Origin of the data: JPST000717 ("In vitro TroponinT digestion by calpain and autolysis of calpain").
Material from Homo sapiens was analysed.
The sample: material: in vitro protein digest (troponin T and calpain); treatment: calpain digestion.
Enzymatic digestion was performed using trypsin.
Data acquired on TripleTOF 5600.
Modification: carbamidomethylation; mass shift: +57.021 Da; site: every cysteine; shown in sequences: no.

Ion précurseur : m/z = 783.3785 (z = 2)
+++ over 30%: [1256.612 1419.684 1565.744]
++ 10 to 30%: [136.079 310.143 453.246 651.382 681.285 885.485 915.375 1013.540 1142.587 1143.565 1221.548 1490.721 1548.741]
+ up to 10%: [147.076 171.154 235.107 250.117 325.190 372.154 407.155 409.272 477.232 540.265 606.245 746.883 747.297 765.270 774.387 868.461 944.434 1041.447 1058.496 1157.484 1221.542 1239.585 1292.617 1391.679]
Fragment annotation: 147.08 [y(2)+], 310.14 [y(3)+], 681.29 [y(6)+], 915.38 [y(8)+], 1157.48 [y(10)+], 651.38 [b(6)+], 885.49 [b(8)+], 1013.54 [b(9)+], 1142.59 [b(10)+], 1256.61 [b(11)+], 1419.68 [b(12)+], 1490.72 [b(13)+], 407.16 [y(4)-NH3+], 868.46 [b(8)-NH3+], 1239.59 [b(11)-NH3+], 774.39 [prec-H2O++], 235.11 [internal SF], 372.15 [internal QEN], 453.25 [internal PLNQ]
Possible sequences: {"VVPLNQSFQENYAG": "confident"}
PTMs: none
Elemental formula: C70H104N18O23
Share of listed intensity explained: 49%
Bond coverage: 8 of 13
Protein match: Calpain-2 catalytic subunit (CAPN2, P17655)
Species: Homo sapiens
Observed mass: 1564.742 Da
Termini: one end was not made by the enzyme
Stretches of unproven order: V1-L4, N5-Q6, S7-F8